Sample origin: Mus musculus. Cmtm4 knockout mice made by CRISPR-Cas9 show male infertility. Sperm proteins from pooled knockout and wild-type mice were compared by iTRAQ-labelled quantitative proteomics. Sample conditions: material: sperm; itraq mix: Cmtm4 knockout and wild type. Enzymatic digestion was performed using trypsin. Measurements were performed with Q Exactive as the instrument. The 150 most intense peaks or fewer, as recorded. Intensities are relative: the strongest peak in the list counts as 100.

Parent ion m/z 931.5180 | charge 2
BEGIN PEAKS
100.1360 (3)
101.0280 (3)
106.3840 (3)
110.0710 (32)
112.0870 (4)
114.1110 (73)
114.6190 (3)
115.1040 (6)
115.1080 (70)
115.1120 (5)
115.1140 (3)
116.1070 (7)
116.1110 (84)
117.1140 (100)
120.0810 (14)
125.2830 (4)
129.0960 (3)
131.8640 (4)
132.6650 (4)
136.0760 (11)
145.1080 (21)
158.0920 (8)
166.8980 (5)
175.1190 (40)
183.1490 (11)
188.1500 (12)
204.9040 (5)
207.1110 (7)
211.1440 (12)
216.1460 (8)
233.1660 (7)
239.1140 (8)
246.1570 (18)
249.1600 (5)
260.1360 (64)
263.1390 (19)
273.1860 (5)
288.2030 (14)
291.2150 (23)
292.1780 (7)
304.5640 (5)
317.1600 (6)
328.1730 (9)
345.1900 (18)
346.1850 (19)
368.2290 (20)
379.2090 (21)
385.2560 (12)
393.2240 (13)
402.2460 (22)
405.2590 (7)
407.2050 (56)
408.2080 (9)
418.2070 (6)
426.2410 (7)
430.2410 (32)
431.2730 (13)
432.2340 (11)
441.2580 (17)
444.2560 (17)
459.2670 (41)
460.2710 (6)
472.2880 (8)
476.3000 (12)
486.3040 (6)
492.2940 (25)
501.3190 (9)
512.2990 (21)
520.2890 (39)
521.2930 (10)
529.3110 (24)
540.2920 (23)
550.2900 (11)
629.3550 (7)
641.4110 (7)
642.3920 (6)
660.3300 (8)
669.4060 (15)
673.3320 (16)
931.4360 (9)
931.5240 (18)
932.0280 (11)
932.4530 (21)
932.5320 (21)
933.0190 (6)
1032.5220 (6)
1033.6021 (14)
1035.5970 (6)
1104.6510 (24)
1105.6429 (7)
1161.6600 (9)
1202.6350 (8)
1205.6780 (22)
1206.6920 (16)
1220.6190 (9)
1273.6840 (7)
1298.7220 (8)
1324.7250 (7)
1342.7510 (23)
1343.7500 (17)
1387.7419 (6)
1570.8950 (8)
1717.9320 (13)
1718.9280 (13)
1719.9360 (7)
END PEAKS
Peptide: [iTRAQ4plex]-DFIHTASLSFLTPLR
P(correct): 99%
Mods: an iTRAQ 4-plex tag on the N-terminus
Formula: C84[13C]3H136N21[15N]O23
Monoisotopic mass: 1861.0220 Da
Precursor mass error: -0.3 ppm
Order not fixed by the main ion series: H4-T5, S7-L11
Peak labels:
y1: 175.12
y2: 288.20
y3: 385.26
y4: 486.30
y9: 1033.60
y10: 1104.65
y12: 1342.75
b1: 260.14
b2: 407.21
b3: 520.29
y1-NH3: 158.09
y3-NH3: 368.23
a2: 379.21
a3: 492.29
p(2+): 931.52
imm H: 110.07
imm R-NH3: 112.09
imm F: 120.08
whole tag: 145.11
reporter ion: 114.11
reporter ion: 115.10
reporter ion: 115.11
reporter ion: 115.11
reporter ion: 115.11
reporter ion: 116.11
reporter ion: 116.11
reporter ion: 117.11
b2 M+1: 408.21
b3 M+1: 521.29
p(2+) M+1: 932.03
p(2+) M+2: 932.53
y12 M+1: 1343.75